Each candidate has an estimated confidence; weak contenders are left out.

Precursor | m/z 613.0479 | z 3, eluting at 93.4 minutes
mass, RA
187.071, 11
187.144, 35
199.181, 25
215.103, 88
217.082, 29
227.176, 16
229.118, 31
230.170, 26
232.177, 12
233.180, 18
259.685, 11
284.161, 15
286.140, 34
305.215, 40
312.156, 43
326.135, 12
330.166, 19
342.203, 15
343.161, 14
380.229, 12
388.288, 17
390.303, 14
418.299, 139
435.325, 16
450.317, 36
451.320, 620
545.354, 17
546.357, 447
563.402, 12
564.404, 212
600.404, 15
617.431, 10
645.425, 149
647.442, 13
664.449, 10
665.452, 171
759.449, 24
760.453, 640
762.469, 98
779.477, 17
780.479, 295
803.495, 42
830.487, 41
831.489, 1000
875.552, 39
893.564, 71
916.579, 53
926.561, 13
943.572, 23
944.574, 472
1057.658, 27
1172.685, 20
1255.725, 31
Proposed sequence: (+304.21)-LQVDALIDTIK(+304.21) (confidence 0.99)
Modifications: a TMTpro tag on the N-terminus and a TMTpro tag on K11
Calculated mass: 1836.1217 Da
Error: +0.1 ppm
Share of listed intensity explained: 93%
Backbone bonds with an ion: 10 of 10
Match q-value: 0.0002
Source protein: Unconventional myosin-XVIIIa (Myo18a, D3ZFD0)
Position in protein: 1017-1027
Species: Rattus norvegicus
Residues whose order the peaks leave open: none
Peak assignments: 831.489 b5; 760.453 b4; 451.320 y1; 944.574 b6; 546.357 b2; 780.479 y4; 564.404 y2; 665.452 y3; 645.425 b3; 418.299 b1; 762.469 y4-H2O; 215.103 internal VD; 893.564 y5; 916.579 a6; 312.156 internal IDT-H2O; 803.495 a5; 305.215 tag ion; 875.552 y5-H2O; 286.140 internal VDA; 1255.725 b9-H2O; 229.118 internal ID; 217.082 internal DT; 1057.658 b7; 199.181 internal LI-CO; 1172.685 b8; 330.166 internal IDT; 227.176 internal LI; 342.203 internal LID; 390.303 a1; 343.161 internal QVD; 647.442 y3-H2O; 926.561 b6-H2O; 187.071 internal DA; 617.431 a3

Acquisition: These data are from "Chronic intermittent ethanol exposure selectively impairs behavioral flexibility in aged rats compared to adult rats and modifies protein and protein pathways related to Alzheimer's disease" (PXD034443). Species: Rattus norvegicus. The sample: material: hippocampus; time: aged (70 weeks old at start); tmt mix: ethanol gavage and water gavage rats; fraction: 9. Digest: trypsin. Data were collected on Q Exactive HF.